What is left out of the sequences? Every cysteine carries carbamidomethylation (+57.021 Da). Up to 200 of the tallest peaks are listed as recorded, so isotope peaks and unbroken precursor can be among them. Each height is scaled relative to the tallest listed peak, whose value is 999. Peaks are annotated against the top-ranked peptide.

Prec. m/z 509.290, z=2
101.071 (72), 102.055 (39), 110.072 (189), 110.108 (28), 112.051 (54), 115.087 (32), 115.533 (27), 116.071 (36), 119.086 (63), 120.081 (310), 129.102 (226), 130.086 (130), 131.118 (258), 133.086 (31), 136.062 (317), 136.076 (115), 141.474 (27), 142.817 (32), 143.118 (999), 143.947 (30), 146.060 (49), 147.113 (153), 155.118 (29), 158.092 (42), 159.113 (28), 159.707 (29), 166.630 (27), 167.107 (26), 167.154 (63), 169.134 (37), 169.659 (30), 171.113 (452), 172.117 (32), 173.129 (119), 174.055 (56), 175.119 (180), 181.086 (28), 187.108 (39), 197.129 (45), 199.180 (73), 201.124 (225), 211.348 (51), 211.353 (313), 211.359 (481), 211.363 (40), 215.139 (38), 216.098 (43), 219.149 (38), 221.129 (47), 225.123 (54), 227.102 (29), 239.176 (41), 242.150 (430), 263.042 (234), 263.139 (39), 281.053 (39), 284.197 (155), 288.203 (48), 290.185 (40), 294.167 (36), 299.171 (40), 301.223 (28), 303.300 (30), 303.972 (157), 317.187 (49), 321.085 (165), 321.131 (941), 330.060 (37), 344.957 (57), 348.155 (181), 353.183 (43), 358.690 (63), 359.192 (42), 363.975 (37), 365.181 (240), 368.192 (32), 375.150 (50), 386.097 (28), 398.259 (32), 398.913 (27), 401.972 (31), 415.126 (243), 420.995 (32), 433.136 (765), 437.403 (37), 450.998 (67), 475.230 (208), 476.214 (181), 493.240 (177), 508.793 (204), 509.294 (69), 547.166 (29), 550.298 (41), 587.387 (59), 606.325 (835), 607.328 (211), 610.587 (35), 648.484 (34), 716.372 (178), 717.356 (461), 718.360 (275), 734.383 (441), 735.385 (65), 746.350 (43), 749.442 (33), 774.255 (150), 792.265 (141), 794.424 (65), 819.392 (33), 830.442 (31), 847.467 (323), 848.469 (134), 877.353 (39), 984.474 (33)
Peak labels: a2 (143.118); y4 (606.325); y5-NH3 (717.356); b2 (171.113); y5 (734.383); y6 (847.467); y5-NH3 isotope (718.360); y2 (365.181); y1-H2O (129.102); y4 isotope (607.328); y3-H2O (475.230); y2-NH3 (348.155); y3-NH3 (476.214); y3 (493.240); b3 (284.197); y1 (147.113); y6 isotope (848.469); y1-NH3 (130.086); imm. Q (101.071); y5 isotope (735.385); b2 isotope (172.117); y6-NH3 (830.442)
Candidate: GLLQLQW(diox)K - 90%
PTMs: dioxidation on W7
Formula: C47H76N12O13
Monoisotopic mass: 1016.5655 Da
Bond coverage: 6 of 7
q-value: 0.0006
Residues the ladder does not order: G1-L2

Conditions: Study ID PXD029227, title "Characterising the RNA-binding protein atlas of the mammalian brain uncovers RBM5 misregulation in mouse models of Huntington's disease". Taxonomy: Mus musculus. Proteins were subjected to digestion with trypsin. The experiment used HCD for fragmentation.